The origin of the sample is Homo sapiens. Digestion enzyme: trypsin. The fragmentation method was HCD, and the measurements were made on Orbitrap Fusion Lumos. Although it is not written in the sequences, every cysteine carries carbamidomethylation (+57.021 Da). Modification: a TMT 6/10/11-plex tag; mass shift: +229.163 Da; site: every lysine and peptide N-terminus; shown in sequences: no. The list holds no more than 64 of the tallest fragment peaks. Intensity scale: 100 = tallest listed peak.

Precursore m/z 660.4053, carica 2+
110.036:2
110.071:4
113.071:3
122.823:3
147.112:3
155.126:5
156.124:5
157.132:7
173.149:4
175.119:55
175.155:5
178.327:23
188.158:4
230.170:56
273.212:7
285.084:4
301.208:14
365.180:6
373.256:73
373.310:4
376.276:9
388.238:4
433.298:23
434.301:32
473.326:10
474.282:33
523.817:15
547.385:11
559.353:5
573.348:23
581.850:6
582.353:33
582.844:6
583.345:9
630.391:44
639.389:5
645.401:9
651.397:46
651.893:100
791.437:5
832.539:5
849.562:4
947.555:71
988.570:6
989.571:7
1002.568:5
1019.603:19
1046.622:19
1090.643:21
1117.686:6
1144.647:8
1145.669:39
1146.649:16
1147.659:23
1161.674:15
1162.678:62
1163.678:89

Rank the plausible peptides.
* ASSKDVVR (95%)

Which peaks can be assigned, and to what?
175.119 [y1]; 230.170 [tag ion]; 273.212 [a1]; 301.208 [b1]; 373.256 [y3]; 388.238 [b2]; 474.282 [b5(2+)]; 523.817 [b6(2+)]; 573.348 [b7(2+)]; 651.397 [precursor-H2O(2+)]; 651.893 [precursor-NH3(2+)]; 832.539 [b4]; 947.555 [b5]; 1002.568 [y7-NH3]; 1019.603 [y7]; 1046.622 [b6]

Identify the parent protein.
COMM domain-containing protein 9 (COMMD9, Q9P000), residues 18 to 25.

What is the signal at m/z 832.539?
mz=832.539; ion=b4; description=the first 4 residues (ASSK), charge 1+

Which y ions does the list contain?
y1, y3 and y7.

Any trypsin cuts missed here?
Cleavage did not occur after K4; the total is 1.